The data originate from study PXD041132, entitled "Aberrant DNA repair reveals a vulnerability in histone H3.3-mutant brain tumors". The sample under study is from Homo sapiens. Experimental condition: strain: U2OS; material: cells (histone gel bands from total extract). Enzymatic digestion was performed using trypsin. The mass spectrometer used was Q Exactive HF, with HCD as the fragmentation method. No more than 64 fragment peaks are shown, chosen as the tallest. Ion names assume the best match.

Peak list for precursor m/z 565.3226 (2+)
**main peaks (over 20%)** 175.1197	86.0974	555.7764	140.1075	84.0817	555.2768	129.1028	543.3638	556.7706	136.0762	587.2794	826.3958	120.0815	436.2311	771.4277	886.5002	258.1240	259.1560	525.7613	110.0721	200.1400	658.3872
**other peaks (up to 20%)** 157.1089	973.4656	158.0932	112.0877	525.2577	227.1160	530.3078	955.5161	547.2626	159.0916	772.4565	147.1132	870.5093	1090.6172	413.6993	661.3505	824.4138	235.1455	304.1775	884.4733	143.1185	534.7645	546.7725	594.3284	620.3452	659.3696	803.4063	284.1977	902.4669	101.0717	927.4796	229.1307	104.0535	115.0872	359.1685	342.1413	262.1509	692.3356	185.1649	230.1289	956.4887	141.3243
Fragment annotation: 175.1197 y1, 86.0974 imm(L/I), 543.3638 y5, 587.2794 b5, 886.5002 y8, 658.3872 y6, 157.1089 y1-18, 158.0932 y1-17, 112.0877 imm(R-17), 227.1160 b2-17, 955.5161 b9, 884.4733 b8, 229.1307 y2-17, 359.1685 b3, 342.1413 b3-17
Proposed peptides: {"SRDIDALLAR": 0.99}
Error: +4.9 ppm | Matched intensity: 31% | Taxon: Homo sapiens | Observed mass: 1128.631 Da